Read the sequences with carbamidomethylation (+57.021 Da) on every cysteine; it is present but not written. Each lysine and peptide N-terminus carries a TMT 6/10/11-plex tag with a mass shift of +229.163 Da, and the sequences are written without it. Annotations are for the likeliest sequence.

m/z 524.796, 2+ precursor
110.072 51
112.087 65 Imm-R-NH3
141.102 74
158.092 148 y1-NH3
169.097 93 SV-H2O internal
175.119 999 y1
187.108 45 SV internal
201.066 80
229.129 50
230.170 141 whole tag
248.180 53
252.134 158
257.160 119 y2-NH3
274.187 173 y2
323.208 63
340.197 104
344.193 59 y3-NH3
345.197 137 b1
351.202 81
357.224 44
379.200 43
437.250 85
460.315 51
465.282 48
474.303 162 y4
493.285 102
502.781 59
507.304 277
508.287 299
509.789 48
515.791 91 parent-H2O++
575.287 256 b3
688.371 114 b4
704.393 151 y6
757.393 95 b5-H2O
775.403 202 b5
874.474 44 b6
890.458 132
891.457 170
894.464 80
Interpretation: DTEISVR
P(correct): 0.99
Other possibilities: none
Modified residues: only the fixed ones | Formula: C41[13C]4H78N11[15N]O16 | Theoretical neutral mass: 1047.5763 Da | Share of listed intensity explained: 59% | Backbone bonds with an ion: 5 of 6 | Protein match: General secretion pathway protein GspE (DQK91_08705, A0A6P1ZHJ6) | Position in protein: 287-293 | Taxon: Oceanidesulfovibrio marinus

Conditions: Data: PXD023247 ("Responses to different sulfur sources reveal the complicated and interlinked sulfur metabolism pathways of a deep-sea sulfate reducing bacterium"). The sample was obtained from Oceanidesulfovibrio marinus. Experimental condition: run type: fraction series; strain: CS1; material: cells. Protease used: trypsin. How were the spectra acquired? On Q Exactive Plus, using HCD.